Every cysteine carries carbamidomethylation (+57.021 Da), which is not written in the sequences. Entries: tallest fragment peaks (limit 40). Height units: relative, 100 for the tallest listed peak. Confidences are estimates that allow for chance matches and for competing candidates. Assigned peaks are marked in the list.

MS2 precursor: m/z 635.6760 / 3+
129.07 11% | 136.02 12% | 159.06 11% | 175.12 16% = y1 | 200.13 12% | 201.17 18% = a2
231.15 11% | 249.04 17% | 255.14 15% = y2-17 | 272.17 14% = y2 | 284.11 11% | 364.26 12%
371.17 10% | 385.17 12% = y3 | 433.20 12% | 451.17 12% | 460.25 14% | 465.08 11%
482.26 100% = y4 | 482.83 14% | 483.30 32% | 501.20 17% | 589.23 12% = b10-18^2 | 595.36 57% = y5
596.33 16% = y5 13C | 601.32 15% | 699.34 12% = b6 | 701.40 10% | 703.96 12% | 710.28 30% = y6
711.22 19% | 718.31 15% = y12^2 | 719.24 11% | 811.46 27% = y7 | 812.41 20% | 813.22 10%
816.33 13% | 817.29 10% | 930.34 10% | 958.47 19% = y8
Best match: LDKLNDFTFTDLPLPR
Confidence in the match: confident, 99%
Modified residues: none
Matched intensity: 51%
Backbone bonds with an ion: 10 of 15
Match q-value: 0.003

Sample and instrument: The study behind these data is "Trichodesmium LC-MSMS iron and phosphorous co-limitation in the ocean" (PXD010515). Taxon: Trichodesmium erythraeum IMS101. Experimental condition: strain: IMS101. Peptides were generated by digestion with trypsin. Acquired on Orbitrap Fusion. Fragment tolerance: 0.5 m/z.